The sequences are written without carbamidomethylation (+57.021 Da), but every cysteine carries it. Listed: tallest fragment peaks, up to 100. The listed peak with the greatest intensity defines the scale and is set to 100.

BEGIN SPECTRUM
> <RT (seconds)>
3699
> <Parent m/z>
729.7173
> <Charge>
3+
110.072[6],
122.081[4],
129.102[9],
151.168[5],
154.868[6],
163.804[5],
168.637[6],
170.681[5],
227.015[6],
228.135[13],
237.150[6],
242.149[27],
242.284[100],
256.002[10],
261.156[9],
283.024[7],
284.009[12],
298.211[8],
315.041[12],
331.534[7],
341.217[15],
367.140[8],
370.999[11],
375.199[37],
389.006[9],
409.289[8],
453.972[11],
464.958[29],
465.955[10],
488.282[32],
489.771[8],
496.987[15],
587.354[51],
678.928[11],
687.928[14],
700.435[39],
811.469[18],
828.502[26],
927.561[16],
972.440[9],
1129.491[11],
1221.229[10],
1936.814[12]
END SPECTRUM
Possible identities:
#1 GALMDSQQASGTIVQIVINNK | very likely
Modifications: none | Elemental formula: C92H159N27O32S | Intensity explained: 43% | Backbone bonds with an ion: 8 of 20 | Protein match: Chordin-like protein 1 (CHRDL1, Q9BU40) | Species: Homo sapiens | Residues whose order the peaks leave open: G1-L3, M4-I13, N20-K21
Matched peaks: 129.102 [y1-H2O], 242.149 [b3], 261.156 [y2], 341.217 [int. IVQ], 375.199 [y3], 488.282 [y4], 587.354 [y5], 700.435 [y6], 811.469 [y7-NH3], 828.502 [y7], 927.561 [y8], 1129.491 [b12-H2O]

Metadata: Origin (species): Homo sapiens. Proteolysis: trypsin. Fragmentation: HCD.